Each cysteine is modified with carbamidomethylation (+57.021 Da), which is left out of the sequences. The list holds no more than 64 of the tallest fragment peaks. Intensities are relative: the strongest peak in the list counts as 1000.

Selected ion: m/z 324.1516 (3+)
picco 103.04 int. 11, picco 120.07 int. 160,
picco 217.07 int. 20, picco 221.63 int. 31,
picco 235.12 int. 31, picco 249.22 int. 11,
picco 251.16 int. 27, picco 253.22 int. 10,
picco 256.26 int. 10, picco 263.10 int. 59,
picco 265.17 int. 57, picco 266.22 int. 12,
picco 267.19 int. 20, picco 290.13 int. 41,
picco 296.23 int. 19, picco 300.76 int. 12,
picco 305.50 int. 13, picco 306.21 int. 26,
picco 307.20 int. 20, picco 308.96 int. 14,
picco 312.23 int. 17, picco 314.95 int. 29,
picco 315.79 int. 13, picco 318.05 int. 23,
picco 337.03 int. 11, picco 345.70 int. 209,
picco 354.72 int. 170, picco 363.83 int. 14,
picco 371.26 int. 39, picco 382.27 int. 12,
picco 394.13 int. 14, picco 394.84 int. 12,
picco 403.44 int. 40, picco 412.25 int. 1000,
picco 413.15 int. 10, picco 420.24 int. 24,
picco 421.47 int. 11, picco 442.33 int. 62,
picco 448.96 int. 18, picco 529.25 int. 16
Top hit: FDEHAWR[Label:13C(6)15N(4)]
ID confidence: 99%
Modified residues: a heavy SILAC label on R7
Precursor mass error: -0.3 ppm
Backbone bonds with an ion: 5 of 6
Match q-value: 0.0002
Source protein: 4-amino-4-deoxychorismate lyase (pabC, A0A0H3KBG6)
Location: 35-41
Taxon: Staphylococcus aureus
Neutral mass: 969.433 Da
Marked peaks: {"412.25": "y(6)++", "345.70": "y(5)-H2O++", "354.72": "y(5)++", "120.07": "immonium F", "442.33": "y(3)", "263.10": "b(2)", "265.17": "b(4)++", "290.13": "y(4)++", "371.26": "y(2)", "221.63": "y(3)++", "235.12": "a(2)"}

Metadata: Sample origin: Staphylococcus aureus subsp. aureus str. Newman. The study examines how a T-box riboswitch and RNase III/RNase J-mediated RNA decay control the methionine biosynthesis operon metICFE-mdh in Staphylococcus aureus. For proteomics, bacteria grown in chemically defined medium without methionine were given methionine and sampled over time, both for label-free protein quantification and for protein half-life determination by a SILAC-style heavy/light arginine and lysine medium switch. The proteins were cleaved with trypsin. Fragmentation was done with CID. MS2 resolution: low (0.5 m/z tolerance).